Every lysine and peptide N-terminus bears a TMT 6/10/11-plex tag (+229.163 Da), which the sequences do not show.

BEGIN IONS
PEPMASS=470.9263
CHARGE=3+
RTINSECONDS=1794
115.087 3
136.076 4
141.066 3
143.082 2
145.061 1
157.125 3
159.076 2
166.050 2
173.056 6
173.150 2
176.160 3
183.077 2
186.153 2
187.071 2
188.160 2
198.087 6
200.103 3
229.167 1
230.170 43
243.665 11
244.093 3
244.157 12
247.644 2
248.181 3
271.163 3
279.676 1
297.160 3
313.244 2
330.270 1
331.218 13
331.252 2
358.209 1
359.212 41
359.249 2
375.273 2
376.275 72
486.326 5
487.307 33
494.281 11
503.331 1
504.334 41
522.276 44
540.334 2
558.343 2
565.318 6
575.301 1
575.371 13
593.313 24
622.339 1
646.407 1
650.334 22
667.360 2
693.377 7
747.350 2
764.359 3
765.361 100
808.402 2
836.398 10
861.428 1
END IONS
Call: EYAGDAAQK - very high, 99%
Mods: only the fixed ones
Molecular formula: C56[13C]8H101N13[15N]2O20
Share of listed intensity explained: 88%
Bond coverage: 8 of 8
Species: Pisum sativum
Neutral mass: 1409.757 Da
Stretches of unproven order: none
Peak identities: int(AA-CO) (115.087), imm Y (136.076), int(AA) (143.082), int(GD-CO) (145.061), int(DA-CO) (159.076), int(GD) (173.056), int(DA) (187.071), int(AQ) (200.103), cleaved tag (230.170), int(AGD) (244.093), y2-NH3^2+ (244.157), y3-NH3^2+ (279.676), a1 (331.218), b1 (359.212), y1-NH3 (359.249), y1 (376.275), y2-H2O (486.326), y2-NH3 (487.307), a2 (494.281), y2 (504.334), b2 (522.276), y3-NH3 (558.343), a3 (565.318), b3-H2O (575.301), y3 (575.371), b3 (593.313), a4 (622.339), y4 (646.407), b4 (650.334), b5-H2O (747.350), b5 (765.361), a6 (808.402), b6 (836.398)

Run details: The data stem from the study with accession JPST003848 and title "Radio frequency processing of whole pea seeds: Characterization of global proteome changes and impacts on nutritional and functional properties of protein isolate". Sample source (organism): Lathyrus oleraceus subsp. oleraceus. Experimental condition: material: seed protein isolate. Digested with trypsin. Fragment spectra were generated by HCD and measured on Q Exactive.